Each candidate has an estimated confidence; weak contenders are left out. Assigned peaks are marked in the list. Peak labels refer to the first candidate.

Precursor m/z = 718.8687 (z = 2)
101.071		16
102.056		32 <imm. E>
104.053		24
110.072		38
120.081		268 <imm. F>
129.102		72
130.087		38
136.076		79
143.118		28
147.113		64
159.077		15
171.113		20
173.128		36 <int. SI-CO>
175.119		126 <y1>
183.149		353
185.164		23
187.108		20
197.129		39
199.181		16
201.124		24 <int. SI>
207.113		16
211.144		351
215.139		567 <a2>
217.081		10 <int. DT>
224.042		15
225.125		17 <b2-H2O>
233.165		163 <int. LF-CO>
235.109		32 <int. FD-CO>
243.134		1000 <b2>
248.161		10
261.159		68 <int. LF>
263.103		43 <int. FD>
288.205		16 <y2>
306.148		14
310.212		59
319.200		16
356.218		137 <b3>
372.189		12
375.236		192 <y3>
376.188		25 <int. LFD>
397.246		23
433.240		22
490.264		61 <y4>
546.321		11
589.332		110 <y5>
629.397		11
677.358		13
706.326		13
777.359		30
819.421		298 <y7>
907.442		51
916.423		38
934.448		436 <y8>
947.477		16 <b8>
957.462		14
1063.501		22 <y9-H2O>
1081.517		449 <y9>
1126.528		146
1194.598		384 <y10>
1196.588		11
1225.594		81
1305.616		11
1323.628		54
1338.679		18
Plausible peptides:
1. IELFDTEVDSIR 99%
Molecular formula: C63H101N15O23 | Precursor mass error: +2.3 ppm | Share of listed intensity explained: 71% | Bond coverage: 9 of 11 | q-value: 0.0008

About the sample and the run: The sample derives from Bacillus subtilis subsp. subtilis str. 168. Proteolysis was carried out with trypsin. MS instrument: Q Exactive.